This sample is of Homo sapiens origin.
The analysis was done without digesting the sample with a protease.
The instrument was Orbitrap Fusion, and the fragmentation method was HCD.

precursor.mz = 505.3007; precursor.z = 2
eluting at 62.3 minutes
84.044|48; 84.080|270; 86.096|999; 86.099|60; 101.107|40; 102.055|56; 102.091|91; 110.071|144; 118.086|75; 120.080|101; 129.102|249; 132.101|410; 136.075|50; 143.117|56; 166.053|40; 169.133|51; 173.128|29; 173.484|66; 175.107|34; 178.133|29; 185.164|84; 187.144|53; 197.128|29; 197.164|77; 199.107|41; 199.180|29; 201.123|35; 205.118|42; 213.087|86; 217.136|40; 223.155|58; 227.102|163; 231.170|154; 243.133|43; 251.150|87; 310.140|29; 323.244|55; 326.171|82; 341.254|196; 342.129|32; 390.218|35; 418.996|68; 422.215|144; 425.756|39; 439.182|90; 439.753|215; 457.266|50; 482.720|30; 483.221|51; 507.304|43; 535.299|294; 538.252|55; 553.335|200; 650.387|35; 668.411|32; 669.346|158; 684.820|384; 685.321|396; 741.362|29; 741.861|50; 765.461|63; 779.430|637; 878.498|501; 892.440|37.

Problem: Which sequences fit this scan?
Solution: KVLPDPEVI, probability 0.99

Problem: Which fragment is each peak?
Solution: immonium E-H2O at 84.044; immonium K-NH3 at 84.080; immonium L/I at 86.096; a1 at 101.107; immonium E at 102.055; y1 at 132.101; internal PE-CO at 199.107; internal PD at 213.087; internal PE at 227.102; y2 at 231.170; internal PDP at 310.140; b3-H2O at 323.244; internal LPD at 326.171; b3 at 341.254; internal DPE at 342.129; b7++ at 390.218; internal PDPE at 439.182; b8++ at 439.753; y4 at 457.266; internal PDPEV at 538.252; b5 at 553.335; b6 at 650.387; y6 at 669.346; b7 at 779.430; b8 at 878.498